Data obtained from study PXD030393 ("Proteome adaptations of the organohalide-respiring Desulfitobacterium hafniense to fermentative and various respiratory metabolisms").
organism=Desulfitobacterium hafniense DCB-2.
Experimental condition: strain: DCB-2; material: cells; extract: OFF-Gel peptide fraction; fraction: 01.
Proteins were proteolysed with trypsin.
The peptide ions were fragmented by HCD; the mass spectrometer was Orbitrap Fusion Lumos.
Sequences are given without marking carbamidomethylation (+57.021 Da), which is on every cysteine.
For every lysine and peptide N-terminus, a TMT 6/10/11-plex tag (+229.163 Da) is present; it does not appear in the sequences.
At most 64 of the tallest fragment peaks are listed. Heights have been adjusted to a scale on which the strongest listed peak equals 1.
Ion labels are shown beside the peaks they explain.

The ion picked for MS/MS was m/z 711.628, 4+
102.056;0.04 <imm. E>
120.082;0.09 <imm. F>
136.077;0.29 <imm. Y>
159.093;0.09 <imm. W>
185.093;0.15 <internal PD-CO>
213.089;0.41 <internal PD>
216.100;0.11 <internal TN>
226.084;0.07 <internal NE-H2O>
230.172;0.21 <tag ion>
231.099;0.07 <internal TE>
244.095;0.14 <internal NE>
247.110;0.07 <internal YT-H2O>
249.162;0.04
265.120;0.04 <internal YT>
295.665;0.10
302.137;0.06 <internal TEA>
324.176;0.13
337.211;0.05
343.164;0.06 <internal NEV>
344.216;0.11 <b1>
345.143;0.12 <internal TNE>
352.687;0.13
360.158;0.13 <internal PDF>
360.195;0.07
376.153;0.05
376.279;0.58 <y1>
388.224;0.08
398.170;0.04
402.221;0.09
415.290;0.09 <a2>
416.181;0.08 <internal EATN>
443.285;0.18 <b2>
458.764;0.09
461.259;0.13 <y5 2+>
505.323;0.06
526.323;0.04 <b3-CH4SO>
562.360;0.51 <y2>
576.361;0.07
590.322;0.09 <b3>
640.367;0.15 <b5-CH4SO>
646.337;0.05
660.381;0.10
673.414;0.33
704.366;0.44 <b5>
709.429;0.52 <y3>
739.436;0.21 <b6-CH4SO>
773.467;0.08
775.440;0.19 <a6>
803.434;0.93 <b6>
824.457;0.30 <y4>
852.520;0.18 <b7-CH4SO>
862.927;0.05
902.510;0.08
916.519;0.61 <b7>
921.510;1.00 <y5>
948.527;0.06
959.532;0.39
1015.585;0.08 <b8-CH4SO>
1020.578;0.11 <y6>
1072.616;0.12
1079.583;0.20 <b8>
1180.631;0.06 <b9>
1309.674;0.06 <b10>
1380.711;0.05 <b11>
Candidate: NVM[+15.9949]GGVLYTEATNEVVPDFWK [very high, 99%]
Elemental formula: C124[13C]8H201N27[15N]2O38S; Monoisotopic mass: 2842.4617 Da; Intensity explained: 80%; Bond coverage: 16 of 20; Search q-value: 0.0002; Source protein: Electron-transferring-flavoprotein dehydrogenase (Dhaf_2774, B8FX79); Protein positions: 42-62; Species: Desulfitobacterium hafniense; Order not fixed by the main ion series: T12-V15